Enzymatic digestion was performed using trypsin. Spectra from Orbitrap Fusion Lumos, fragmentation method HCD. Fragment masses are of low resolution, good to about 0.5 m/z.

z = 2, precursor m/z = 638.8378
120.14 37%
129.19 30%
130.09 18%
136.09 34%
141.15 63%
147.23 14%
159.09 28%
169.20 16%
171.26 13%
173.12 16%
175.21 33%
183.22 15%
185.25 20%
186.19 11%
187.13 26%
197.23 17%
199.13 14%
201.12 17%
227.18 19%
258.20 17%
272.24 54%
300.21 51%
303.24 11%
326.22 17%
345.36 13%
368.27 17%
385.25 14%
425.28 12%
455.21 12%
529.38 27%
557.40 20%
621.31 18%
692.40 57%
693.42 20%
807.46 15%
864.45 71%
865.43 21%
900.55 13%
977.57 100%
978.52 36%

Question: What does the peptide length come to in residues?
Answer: Its length is 11 residues.

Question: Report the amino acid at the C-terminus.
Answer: R, that is, arginine.

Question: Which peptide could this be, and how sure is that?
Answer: IWLGDYGSPLR (confidence 99%)

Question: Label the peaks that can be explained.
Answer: {"y1 +R": 175.21, "y5": 529.38, "y6 +Y": 692.40, "y7 +D": 807.46, "y8 +G": 864.45, "y9 +L": 977.57, "b2 +IW": 300.21, "y3-NH3": 368.27, "y4-NH3": 455.21, "a2": 272.24, "a5": 557.40, "y3 or a3": 385.25, "imm(Y)": 136.09, "imm(W)": 159.09, "y6 isotope": 693.42, "y8 isotope": 865.43, "y9 isotope": 978.52}